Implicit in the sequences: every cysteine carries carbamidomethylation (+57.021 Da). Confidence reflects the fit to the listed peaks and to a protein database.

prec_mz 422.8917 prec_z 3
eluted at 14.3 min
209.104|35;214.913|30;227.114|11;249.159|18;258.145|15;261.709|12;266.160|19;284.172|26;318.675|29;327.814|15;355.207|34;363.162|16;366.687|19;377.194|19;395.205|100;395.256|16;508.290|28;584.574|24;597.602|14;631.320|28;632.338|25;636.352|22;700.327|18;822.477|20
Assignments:
209.104  internal AH
258.145  b2
266.160  y2-H2O
284.172  y2
318.675  b5²⁺
355.207  y3
377.194  b3-H2O
395.205  b3
508.290  b4
631.320  y5
636.352  b5
Possible peptides:
  K(lac)GHIQFEAHK, 90%
Mods: lactylation on K1; Formula: C57H87N17O16; Monoisotopic mass: 1265.6517 Da; Backbone bonds with an ion: 6 of 9; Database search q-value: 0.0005; Protein match: Histone-lysine N-methyltransferase, H3 lysine-36 specific (NSD1, Q96L73); Protein positions: 513-522; Taxon: Homo sapiens; Residues whose order the peaks leave open: K1-G2, F6-E7, H9-K10

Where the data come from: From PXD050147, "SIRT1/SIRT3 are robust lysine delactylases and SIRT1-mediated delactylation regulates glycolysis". Taxon: Homo sapiens. Conditions of this sample: strain: HepG2; material: cells; health: hepatoblastoma; genotype: SIRT1 knockout; extract: lysine lactylation peptide enrichment (pan anti-Kla). The proteins were cleaved with trypsin. Mass spectrometer Q Exactive HF, fragmentation HCD.